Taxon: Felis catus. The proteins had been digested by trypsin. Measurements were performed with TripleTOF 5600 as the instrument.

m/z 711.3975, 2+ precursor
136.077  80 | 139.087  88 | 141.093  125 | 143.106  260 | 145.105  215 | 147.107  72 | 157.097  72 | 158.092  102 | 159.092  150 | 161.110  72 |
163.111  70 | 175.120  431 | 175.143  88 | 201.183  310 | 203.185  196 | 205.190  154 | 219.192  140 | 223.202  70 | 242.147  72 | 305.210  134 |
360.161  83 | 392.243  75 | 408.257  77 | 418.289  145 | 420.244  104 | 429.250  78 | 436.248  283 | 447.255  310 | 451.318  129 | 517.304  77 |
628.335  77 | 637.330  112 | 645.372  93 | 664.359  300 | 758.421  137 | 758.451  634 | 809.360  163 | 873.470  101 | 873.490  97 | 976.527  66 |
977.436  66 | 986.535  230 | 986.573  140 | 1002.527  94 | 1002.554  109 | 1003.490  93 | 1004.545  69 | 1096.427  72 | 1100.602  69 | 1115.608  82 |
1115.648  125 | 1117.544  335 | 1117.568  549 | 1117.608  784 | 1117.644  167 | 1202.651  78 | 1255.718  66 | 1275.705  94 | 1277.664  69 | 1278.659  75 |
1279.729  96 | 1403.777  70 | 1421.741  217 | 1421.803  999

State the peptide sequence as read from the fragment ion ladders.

Neutral mass 1420.780 Da (precursor m/z 711.3975, 2+).

Starting from water plus a proton (19.018), the y series reads from the C-terminus:
y1 175.120: +156.102 = R
y(n) 517.304: +342.184 = a gap that could be R + W
y(n) 645.372: +128.068 = Q
y(n) 758.451: +113.079 = L/I
y(n) 873.470: +115.019 = D
y(n) 986.573: +113.103 = L/I
Whole peptide (MH+) minus the last y ion: 435.21 = M with the terminal +304.21

b-ion series, N-terminus onward, starting at 1.007 (a proton):
b1 436.248: +435.241 = M with the terminal +304.21
b3 664.359: +228.111 = a gap that could be D + L/I, or E + V, or M + P
b(n) 976.527: +312.168 = an unread stretch

From b 976.527, y 517.304 and the neutral mass: 71.04 = A
From b 976.527, y 175.120 and the neutral mass: 271.15 = a gap that could be D + R

These singly charged ions give only part of the sequence: (+304.21)-MLDLQA[271.15 Da]R. Each L may be isoleucine.

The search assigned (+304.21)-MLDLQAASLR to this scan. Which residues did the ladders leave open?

ASL weighs 271.153, for the gap of 271.15.
Total: 1420.801 Da calculated, 1420.780 Da from the precursor.

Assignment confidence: probable, 90%
Fragment matches: y1-NH3+ (158.092) | y1+ (175.120) | whole tag (305.210) | a1+ (408.257) | y4-NH3+ (429.250) | b1+ (436.248) | y5+ (517.304) | y6-NH3+ (628.335) | y6+ (645.372) | b3+ (664.359) | y7+ (758.451) | y8+ (873.470) | b6+ (976.527) | y9+ (986.573) | b8-NH3+ (1117.568) | precursor+ (1421.803)